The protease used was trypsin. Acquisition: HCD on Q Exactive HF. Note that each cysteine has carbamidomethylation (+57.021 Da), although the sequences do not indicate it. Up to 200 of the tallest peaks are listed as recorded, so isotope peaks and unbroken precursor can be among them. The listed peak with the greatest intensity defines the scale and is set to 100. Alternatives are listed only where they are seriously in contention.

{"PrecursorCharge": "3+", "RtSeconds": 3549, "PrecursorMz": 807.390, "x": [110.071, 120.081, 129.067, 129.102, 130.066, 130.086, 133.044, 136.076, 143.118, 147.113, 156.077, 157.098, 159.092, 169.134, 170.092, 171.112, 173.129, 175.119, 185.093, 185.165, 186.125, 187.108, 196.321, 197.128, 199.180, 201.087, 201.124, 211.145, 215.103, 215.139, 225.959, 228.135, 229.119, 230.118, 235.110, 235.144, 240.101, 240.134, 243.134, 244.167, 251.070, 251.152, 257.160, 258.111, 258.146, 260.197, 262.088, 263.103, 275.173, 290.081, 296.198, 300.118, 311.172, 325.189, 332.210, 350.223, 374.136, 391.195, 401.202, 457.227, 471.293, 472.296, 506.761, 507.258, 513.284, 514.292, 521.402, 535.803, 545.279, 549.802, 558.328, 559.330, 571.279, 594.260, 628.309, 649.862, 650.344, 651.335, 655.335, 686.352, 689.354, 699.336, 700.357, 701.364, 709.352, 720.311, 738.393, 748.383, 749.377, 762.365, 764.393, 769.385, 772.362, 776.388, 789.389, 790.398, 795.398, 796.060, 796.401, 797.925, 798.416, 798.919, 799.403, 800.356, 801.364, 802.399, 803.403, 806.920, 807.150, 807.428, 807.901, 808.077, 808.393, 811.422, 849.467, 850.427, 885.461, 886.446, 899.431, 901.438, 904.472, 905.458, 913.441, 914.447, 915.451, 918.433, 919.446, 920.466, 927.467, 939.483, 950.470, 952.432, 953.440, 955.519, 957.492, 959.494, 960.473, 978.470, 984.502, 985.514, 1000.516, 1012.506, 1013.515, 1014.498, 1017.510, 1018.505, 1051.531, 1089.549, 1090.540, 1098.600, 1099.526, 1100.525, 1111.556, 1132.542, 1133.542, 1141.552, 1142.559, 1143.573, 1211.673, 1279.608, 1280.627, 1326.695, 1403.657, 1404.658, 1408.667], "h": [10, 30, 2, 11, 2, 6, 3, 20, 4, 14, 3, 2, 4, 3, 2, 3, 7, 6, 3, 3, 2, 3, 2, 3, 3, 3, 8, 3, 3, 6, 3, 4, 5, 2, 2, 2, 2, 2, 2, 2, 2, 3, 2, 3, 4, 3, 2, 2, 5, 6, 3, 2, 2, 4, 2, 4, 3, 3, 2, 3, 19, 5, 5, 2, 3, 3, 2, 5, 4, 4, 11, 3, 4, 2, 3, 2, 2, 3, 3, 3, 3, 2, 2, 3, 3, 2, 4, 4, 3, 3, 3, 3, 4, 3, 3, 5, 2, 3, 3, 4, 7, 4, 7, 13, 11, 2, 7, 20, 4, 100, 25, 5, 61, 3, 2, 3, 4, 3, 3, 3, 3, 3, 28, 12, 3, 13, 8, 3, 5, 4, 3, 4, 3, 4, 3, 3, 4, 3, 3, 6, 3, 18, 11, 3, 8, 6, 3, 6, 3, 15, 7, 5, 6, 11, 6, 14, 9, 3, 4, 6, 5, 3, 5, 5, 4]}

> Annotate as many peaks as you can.
147.113 is y1 +K | 275.173 is y2 +Q | 471.293 is y4 +PV | 558.328 is y5 +S | 689.354 is y6 +M | 803.403 is y7 +N | 918.433 is y8 +D | 1017.510 is y9 +V | 1132.542 is y10 +D | 1279.608 is y11 +F | 1408.667 is y12 +E | 251.152 is b2 +HL | 350.223 is b3 +V | 513.284 is b4 +Y | 628.309 is b5 +N[Deamidated] | 800.356 is b7 +GD | 913.441 is b8 +L | 457.227 is b8++ | 1012.506 is b9 +V | 506.761 is b9++ | 1141.552 is b10 +E | 571.279 is b10++ | 1403.657 is b12 +FD | 129.102 is y1-H2O | 130.086 is y1-NH3 | 257.160 is y2-H2O | 258.146 is y2-NH3 | 802.399 is y14-NH3++ | 332.210 is b3-H2O | 772.362 is a7 | 157.098 is SP-CO internal | 169.134 is PV-CO internal | 185.093 is SP internal | 187.108 is DV-CO internal | 197.128 is PV internal | 201.124 is DL-CO internal | 215.103 is DV internal | 228.135 is VQ internal | 229.119 is DL internal | 235.110 is FD-CO internal | 263.103 is FD internal | 325.189 is PVQ internal | 110.071 is immonium H | 120.081 is immonium F | 136.076 is immonium Y | 472.296 is y4 isotope | 507.258 is b9++ isotope | 559.330 is y5 isotope | 801.364 is b7 isotope | 914.447 is b8 isotope | 915.451 is b8 2nd isotope | 1013.515 is b9 isotope | 1018.505 is y9 isotope | 1133.542 is y10 isotope | 1142.559 is b10 isotope | 1404.658 is b12 isotope

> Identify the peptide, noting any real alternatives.
- HLVYN[Deamidated]GDLVEFDVDNMSPVQK, 95%

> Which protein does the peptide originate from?
Exocyst complex component 8 (F2P81_024454, A0A6A4RZP2), residues 148 to 168; it is shared, with other genes numbering 2.

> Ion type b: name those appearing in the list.
b2, b3, b4, b5, b7, b8, b9, b10 and b12.

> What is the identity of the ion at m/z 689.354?
m/z 689.354, ion y6, the last 6 residues (MSPVQK), charge 1+.